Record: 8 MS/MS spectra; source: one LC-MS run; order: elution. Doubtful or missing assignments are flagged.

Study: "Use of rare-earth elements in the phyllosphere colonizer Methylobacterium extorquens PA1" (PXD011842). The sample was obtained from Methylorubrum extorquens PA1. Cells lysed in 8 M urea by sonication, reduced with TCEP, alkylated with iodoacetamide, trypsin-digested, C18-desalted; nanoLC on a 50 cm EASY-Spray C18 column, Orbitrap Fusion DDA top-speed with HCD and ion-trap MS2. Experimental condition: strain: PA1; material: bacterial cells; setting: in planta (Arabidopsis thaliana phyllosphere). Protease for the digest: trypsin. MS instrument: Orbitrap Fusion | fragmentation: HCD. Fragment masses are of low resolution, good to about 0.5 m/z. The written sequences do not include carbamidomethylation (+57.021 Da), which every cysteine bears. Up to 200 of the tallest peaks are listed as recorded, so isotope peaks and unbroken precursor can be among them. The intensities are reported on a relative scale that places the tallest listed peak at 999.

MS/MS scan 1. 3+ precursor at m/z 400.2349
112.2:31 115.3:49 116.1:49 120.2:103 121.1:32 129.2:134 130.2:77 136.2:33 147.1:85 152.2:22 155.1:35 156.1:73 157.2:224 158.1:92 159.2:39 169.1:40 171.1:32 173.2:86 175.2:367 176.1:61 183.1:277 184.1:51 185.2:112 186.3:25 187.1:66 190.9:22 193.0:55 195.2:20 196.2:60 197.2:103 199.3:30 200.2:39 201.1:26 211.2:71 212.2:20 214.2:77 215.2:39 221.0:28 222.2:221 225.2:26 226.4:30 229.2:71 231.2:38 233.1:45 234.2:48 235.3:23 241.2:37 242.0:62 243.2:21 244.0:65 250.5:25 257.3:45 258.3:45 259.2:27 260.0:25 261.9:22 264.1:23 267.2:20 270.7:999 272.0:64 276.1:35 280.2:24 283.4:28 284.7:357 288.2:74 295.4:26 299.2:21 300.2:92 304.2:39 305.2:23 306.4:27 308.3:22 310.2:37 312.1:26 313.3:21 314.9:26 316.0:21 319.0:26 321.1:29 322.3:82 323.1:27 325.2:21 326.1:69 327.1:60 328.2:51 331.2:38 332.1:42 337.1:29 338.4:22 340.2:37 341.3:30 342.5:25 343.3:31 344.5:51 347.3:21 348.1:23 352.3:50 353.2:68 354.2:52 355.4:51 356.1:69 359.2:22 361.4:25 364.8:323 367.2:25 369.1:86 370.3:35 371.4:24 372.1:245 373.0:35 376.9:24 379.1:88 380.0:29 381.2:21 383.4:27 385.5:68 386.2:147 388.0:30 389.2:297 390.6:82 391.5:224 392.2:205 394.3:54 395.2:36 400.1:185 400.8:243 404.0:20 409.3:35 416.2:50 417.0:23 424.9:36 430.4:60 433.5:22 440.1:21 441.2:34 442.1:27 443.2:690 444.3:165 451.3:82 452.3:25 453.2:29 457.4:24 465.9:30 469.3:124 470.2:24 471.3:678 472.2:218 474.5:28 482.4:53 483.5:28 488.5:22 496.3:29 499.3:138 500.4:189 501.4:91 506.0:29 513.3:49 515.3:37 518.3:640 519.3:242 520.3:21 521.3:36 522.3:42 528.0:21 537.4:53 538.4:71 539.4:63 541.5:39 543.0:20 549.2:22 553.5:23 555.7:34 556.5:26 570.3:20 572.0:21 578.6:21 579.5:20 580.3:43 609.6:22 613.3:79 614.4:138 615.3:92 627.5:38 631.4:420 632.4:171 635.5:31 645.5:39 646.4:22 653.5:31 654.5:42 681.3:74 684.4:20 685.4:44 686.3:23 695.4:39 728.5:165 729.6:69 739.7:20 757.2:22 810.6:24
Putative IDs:
1. GRTGVPLETLR (50%)
2. GRTGVPIETLR (50%)
Leucine and isoleucine cannot be told apart here.
Ions assigned under the best match:
157.2: y1-18
175.2: y1
197.2: b2-17
214.2: b2
284.7: b6^2
364.8: y6^2
372.1: b4
373.0: b4 isotope
389.2: y3
443.2: y8^2
471.3: b5
472.2: b5 isotope
500.4: y4-18
518.3: y4
519.3: y4 isotope
631.4: y5
632.4: y5 isotope
728.5: y6
729.6: y6 isotope

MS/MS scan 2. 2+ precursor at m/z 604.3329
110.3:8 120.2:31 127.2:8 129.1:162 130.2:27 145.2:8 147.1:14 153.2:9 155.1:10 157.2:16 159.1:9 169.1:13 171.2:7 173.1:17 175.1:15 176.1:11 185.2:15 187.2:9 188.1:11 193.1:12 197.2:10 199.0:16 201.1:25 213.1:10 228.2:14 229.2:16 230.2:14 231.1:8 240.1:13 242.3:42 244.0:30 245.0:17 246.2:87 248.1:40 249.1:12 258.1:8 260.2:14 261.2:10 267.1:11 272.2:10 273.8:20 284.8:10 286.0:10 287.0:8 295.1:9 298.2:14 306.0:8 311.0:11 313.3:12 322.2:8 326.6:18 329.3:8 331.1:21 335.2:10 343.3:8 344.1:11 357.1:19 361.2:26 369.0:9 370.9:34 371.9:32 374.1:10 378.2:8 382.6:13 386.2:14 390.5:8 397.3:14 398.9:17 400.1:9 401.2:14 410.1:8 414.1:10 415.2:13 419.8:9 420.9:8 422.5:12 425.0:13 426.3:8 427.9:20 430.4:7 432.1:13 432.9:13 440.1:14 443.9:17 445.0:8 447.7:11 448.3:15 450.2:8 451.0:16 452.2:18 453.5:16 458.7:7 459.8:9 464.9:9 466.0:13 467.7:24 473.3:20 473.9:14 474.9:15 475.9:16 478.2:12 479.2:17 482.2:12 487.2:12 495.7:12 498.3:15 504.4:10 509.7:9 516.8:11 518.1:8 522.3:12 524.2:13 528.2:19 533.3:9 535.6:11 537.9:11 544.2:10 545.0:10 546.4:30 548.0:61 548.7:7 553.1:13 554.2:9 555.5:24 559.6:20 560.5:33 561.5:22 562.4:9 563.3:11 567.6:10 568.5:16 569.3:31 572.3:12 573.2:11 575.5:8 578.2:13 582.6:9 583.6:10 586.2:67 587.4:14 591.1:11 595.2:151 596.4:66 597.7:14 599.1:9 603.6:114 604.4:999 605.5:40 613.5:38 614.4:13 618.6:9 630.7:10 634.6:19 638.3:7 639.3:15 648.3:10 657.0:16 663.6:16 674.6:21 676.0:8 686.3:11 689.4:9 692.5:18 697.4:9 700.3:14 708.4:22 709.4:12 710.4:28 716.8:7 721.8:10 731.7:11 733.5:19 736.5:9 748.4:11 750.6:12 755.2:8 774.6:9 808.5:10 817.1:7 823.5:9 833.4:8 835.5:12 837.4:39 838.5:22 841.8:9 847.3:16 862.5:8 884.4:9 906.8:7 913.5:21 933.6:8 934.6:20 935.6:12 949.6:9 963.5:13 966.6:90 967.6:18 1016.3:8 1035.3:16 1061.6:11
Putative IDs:
1. LKEELPHWR (99%)
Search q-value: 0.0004
Order not fixed by the main ion series: none
Ions assigned:
157.2: y1-18
159.1: W immonium
175.1: y1
242.3: b2
361.2: y2
498.3: y3
548.0: y8^2
595.2: y4
692.5: b6-18
708.4: y5
709.4: y5 isotope
710.4: b6
837.4: y6
838.5: y6 isotope
966.6: y7
967.6: y7 isotope

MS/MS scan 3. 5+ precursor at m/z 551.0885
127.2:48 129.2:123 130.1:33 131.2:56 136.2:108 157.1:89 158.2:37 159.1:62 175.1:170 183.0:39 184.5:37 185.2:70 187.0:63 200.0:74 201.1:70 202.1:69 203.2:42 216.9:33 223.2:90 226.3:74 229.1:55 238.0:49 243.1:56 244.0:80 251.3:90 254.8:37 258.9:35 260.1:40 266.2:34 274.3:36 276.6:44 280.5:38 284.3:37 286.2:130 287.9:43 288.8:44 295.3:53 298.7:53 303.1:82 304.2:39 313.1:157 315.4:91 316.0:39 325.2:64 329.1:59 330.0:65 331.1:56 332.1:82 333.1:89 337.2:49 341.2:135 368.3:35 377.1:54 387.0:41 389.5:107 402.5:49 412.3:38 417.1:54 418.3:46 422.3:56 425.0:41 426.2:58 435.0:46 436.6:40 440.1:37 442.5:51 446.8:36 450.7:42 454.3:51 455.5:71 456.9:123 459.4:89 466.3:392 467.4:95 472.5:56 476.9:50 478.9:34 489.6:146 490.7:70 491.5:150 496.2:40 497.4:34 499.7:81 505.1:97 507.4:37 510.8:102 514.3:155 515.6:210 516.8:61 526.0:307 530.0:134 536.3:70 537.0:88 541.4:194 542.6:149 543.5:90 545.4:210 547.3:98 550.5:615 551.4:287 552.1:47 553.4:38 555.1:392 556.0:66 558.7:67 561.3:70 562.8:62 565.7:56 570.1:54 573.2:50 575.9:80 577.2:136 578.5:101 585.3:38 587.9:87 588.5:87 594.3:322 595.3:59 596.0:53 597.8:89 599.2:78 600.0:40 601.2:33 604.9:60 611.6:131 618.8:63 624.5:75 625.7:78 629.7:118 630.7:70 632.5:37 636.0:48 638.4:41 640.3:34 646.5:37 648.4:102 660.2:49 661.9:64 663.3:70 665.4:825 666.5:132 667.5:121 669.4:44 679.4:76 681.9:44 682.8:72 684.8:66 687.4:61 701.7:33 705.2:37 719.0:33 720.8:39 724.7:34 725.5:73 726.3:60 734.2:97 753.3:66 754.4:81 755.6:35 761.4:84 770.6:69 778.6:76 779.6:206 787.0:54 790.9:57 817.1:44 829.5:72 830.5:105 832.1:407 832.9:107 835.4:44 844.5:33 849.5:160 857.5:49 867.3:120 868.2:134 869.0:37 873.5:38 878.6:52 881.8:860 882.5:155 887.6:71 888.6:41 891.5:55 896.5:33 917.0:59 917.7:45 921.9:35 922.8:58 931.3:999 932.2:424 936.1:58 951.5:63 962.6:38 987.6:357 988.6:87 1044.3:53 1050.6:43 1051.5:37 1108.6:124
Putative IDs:
1. KHASEEAPQDGQLRDVVIIAQYQR (99%)
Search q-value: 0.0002
Order not fixed by the main ion series: K1-H2, S4-A7, P8-D10, G11-D15
Ions assigned:
136.2: Y immonium
157.1: y1-18
175.1: y1
266.2: b2
286.2: y2-17
303.1: y2
337.2: b3
466.3: y3
467.4: y3 isotope
545.4: y9^2
547.3: b10^2
555.1: b15^3
594.3: y4
595.3: y4 isotope
648.4: y5-17
665.4: y5
666.5: y5 isotope
753.3: b7
761.4: y6-17
832.1: b15^2
881.8: b16^2
891.5: y7
931.3: b17^2
987.6: b18^2

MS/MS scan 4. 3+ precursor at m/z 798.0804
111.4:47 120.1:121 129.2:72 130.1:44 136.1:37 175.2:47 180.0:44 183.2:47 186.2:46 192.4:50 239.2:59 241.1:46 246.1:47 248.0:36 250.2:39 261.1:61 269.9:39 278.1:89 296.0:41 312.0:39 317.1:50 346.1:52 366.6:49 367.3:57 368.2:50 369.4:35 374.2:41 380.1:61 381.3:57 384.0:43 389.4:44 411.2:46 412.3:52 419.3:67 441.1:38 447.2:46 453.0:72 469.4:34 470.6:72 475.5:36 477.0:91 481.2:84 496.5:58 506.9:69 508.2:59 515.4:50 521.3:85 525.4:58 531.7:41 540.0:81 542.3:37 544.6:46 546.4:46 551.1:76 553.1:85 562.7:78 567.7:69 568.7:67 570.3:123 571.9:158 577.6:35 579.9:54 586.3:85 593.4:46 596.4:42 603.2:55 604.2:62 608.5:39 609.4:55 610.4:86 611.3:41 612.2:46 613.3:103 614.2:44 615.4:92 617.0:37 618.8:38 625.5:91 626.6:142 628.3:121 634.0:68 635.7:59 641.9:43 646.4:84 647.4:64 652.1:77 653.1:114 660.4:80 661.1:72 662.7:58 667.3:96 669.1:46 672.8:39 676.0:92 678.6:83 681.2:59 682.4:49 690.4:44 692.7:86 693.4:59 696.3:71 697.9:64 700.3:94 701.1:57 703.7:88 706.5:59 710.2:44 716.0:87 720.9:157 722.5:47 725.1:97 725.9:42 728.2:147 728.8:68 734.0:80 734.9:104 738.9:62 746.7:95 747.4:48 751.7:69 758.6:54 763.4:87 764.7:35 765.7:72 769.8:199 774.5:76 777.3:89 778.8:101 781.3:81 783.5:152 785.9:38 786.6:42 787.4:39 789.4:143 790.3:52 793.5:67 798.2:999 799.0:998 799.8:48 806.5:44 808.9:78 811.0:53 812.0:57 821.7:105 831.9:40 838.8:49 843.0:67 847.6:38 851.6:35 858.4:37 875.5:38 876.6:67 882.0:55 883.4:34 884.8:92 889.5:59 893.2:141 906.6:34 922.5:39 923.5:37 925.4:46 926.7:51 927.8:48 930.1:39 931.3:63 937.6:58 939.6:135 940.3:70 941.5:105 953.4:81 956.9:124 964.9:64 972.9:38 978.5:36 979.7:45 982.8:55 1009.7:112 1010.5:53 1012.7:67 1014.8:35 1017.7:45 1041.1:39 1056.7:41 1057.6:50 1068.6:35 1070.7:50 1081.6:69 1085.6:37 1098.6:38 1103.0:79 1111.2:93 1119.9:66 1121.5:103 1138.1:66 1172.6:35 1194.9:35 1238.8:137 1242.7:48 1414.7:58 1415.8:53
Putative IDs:
1. IM[+15.9949]VHQPSGGFQGQATDILIHAR (75%)
Ions assigned:
120.1: F immonium
175.2: y1
246.1: y2
261.1: b2
609.4: y5
628.3: b12^2
692.7: b13^2
728.2: b14^2
778.8: b15^2
884.8: y17^2
1009.7: y9
1010.5: y9 isotope

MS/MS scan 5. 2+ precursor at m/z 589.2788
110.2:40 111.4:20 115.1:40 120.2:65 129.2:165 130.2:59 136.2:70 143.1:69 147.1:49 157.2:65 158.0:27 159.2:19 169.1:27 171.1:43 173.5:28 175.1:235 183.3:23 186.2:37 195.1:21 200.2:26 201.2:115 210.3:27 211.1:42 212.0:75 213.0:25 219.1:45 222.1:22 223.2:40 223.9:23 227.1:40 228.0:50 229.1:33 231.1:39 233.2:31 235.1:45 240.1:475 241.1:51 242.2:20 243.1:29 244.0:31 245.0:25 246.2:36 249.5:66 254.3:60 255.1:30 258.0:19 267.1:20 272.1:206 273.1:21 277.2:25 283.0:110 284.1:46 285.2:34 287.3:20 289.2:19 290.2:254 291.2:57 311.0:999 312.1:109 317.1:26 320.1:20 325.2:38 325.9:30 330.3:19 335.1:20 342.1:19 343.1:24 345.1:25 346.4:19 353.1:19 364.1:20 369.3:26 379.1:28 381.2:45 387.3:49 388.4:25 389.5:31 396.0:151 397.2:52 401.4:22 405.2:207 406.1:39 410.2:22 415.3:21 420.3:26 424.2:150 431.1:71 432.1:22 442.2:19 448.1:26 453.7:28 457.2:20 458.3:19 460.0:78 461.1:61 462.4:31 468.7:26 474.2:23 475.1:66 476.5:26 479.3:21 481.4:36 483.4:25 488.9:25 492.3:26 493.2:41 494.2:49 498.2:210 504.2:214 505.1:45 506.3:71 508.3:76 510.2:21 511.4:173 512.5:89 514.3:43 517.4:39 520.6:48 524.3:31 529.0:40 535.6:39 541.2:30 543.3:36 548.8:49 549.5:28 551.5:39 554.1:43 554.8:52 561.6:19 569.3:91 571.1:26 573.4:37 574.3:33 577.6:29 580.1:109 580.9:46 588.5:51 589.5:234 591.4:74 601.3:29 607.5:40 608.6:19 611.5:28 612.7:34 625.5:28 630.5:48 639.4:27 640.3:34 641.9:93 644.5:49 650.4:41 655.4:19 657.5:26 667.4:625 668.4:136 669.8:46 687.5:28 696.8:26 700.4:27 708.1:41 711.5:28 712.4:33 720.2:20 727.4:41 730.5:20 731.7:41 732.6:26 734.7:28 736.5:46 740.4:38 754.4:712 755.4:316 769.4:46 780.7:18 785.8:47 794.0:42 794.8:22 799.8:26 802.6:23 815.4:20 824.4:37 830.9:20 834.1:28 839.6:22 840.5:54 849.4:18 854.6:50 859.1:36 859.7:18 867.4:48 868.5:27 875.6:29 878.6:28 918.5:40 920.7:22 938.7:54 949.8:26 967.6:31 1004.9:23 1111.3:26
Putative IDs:
1. [-17.0265]-QQALSYVDDR (99%)
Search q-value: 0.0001
Order not fixed by the main ion series: Q1-Q2
Ions assigned:
136.2: Y immonium
175.1: y1
222.1: b2-18
223.2: b2-17
240.1: b2
272.1: y2-18
283.0: a3
290.2: y2
311.0: b3
405.2: y3
424.2: b4
504.2: y4
505.1: y4 isotope
511.4: b5
580.1: prec-18^2
667.4: y5
668.4: y5 isotope
754.4: y6
755.4: y6 isotope
867.4: y7
868.5: y7 isotope

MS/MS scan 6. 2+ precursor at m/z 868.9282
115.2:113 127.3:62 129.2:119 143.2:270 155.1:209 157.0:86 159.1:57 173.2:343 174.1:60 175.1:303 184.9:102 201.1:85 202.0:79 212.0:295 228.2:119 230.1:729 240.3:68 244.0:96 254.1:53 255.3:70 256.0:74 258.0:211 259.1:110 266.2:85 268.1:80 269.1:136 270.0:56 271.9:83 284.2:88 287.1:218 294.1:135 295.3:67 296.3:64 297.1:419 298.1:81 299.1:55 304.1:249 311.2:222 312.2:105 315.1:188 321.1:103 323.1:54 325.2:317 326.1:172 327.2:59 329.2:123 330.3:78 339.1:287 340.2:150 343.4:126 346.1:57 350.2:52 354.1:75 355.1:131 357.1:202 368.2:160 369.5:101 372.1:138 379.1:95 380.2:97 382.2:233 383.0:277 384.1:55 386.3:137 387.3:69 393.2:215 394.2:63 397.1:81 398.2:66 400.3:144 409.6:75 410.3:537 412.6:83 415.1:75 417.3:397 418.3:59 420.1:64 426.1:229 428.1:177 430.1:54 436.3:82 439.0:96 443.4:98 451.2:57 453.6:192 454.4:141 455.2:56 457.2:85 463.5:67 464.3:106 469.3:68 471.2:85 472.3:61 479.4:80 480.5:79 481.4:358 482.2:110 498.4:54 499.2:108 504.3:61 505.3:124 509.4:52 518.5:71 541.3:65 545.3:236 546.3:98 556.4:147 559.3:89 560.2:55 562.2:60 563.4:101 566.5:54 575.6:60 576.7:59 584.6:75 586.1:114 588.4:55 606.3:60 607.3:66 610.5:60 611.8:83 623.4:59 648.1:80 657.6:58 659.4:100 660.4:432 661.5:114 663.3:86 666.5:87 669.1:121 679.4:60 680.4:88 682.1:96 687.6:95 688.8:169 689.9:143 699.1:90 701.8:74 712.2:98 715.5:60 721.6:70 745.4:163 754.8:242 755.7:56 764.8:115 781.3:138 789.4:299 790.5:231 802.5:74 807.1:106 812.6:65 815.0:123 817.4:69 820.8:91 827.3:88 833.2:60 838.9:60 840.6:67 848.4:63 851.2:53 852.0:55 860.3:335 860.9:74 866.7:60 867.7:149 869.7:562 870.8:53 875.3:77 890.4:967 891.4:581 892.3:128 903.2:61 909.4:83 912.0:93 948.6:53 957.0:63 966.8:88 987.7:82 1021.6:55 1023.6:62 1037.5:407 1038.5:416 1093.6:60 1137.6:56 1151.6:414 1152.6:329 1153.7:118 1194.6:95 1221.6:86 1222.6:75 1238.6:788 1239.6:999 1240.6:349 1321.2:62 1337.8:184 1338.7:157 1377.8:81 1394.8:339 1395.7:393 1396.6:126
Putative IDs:
1. AASIGVSNFTEDQLER (99%)
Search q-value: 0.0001
Order not fixed by the main ion series: none
Ions assigned:
115.2: a2
143.2: b2
175.1: y1
212.0: b3-18
230.1: b3
304.1: y2
325.2: b4-18
382.2: b5-18
400.3: b5
417.3: y3
418.3: y3 isotope
481.4: b6-18
482.2: b6-18 isotope
499.2: b6
545.3: y4
546.3: y4 isotope
660.4: y5
661.5: y5 isotope
789.4: y6
860.3: prec-18^2
890.4: y7
891.4: y7 isotope
948.6: b10
1037.5: y8
1151.6: y9
1152.6: y9 isotope
1238.6: y10
1337.8: y11
1338.7: y11 isotope
1394.8: y12

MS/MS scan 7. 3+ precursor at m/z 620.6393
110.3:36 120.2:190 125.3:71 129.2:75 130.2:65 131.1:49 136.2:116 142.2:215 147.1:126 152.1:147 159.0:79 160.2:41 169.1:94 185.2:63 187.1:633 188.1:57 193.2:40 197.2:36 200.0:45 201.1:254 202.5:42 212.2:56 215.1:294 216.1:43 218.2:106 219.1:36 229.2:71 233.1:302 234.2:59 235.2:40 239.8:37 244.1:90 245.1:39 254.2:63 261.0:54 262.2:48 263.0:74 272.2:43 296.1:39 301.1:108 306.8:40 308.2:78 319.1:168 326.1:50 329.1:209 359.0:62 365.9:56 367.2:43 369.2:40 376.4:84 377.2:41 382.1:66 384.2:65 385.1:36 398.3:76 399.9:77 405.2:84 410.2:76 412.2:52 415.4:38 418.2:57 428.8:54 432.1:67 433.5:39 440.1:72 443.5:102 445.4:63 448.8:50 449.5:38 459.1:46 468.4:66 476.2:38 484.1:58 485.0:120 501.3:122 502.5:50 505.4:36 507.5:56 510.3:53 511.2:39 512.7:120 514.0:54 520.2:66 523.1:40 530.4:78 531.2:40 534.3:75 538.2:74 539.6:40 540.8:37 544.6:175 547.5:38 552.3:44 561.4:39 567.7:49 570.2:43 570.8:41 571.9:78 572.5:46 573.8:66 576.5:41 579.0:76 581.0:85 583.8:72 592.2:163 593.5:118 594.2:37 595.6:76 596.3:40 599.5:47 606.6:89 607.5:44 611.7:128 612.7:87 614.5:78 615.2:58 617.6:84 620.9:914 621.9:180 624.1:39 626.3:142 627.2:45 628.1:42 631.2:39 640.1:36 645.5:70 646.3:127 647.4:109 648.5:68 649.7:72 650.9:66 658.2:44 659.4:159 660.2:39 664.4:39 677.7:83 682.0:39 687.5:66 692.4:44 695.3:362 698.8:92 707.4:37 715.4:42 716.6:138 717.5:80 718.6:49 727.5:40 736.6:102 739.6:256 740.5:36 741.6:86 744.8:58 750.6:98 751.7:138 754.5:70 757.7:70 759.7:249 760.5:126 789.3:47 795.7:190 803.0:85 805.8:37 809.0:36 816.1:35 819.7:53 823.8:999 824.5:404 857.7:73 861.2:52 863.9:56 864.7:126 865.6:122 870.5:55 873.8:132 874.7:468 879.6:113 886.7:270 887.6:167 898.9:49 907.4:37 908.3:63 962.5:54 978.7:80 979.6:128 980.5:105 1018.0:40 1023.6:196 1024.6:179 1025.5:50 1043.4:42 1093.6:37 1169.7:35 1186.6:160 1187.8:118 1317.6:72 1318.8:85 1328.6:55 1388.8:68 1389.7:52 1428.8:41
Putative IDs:
1. LTGAEAMYHFLSGYTAK (99%)
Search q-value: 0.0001
Protein's organism: Methylorubrum extorquens
Order not fixed by the main ion series: L1-T2, S12-Y14
Ions assigned:
120.2: F immonium
136.2: Y immonium
147.1: y1
187.1: a2
201.1: y2-17
215.1: b2
218.2: y2
244.1: a3
272.2: b3
319.1: y3
512.7: y9^2
626.3: y6
627.2: y6 isotope
646.3: a7
659.4: y11^2
695.3: y12^2
739.6: y7
740.5: y7 isotope
759.7: y13^2
823.8: y15^2
886.7: y8
887.6: y8 isotope
1023.6: y9
1186.6: y10
1187.8: y10 isotope
1317.6: y11
1388.8: y12
1389.7: y12 isotope

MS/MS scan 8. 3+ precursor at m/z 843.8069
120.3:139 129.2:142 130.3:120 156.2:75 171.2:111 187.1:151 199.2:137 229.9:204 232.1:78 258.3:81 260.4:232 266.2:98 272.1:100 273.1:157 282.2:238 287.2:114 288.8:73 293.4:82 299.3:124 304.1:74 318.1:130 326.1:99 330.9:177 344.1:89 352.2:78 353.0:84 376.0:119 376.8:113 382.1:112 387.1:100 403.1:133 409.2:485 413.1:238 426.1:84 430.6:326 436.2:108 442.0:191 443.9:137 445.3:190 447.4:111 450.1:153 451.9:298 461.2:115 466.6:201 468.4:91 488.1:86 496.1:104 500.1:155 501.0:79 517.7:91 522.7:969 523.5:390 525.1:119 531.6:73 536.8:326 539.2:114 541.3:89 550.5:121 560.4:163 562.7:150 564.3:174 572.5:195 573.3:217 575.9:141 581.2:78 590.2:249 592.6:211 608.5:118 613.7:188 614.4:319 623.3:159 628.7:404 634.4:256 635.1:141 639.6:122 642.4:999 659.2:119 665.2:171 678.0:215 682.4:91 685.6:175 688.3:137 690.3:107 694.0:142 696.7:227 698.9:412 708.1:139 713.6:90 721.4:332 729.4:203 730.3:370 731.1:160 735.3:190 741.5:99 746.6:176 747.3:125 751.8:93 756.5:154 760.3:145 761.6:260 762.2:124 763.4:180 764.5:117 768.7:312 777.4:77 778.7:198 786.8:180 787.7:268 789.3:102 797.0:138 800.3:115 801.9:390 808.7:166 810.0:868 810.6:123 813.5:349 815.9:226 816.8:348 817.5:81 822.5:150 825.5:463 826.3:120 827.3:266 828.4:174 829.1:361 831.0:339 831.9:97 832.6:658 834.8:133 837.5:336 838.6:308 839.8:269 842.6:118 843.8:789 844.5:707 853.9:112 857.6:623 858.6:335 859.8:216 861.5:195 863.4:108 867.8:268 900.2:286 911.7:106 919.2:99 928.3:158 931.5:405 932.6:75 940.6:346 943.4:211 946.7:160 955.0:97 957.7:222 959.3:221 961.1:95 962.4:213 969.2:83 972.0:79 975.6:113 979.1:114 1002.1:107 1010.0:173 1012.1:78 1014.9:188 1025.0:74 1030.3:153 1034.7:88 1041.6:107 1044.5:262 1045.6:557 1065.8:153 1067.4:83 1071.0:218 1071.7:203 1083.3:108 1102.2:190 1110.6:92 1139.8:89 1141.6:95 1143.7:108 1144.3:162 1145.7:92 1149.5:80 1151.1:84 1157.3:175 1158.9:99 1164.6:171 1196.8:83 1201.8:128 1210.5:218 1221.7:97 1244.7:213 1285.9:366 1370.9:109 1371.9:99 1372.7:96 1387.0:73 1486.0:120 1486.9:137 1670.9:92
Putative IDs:
1. HGLTPEAGPALVTGASGGVGSVAVALLK (99%)
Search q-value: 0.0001
Order not fixed by the main ion series: G2-T4, P5-G8, P9-A10, G14-S16, G20-S21, A23-L26, L27-K28
Ions assigned:
260.4: y2
409.2: b4
522.7: b11^2
572.5: b12^2
614.4: y6
642.4: b14-18^2
694.0: y16^2
713.6: y7
721.4: b16-18^2
730.3: b16^2
763.4: b8
787.7: b18^2
800.3: y18^2
857.6: y9
858.6: y9 isotope
931.5: b10
932.6: b10 isotope
1044.5: b11
1143.7: b12
1196.8: y27^2
1244.7: b13
1285.9: y15
1387.0: y16
1486.0: y17
1486.9: y17 isotope